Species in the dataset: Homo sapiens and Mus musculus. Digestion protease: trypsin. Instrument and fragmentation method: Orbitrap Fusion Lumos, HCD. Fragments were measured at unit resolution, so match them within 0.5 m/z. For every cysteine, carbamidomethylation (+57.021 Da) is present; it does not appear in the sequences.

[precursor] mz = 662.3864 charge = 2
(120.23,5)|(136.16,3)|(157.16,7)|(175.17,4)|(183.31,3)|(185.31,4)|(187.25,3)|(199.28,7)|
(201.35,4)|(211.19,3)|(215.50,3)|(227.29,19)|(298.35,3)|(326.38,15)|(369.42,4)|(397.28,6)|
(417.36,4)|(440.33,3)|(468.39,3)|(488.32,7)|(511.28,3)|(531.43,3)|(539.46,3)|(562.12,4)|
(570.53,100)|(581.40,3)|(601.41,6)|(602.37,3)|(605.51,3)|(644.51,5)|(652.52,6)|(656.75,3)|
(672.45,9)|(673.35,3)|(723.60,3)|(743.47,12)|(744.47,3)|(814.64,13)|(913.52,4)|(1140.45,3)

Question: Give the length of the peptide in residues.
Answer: It has 13 residues.

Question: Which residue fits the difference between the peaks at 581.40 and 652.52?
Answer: Subtraction gives 71.12, which matches the residue mass of alanine (A) (71.04).

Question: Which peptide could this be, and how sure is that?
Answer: ALPEVAAALAIER
Confidence: 0.99

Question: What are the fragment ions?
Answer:
175.17,y1
185.31,b2
417.36,y3
488.32,y4
570.53,y11++
581.40,b6
601.41,y5
652.52,b7
672.45,y6
673.35,y6 M+1
743.47,y7
744.47,y7 M+1
814.64,y8
913.52,y9

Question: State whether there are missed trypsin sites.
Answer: No missed cleavages.

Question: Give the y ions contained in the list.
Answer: y1, y3, y4, y5, y6, y7, y8, y9 and y11.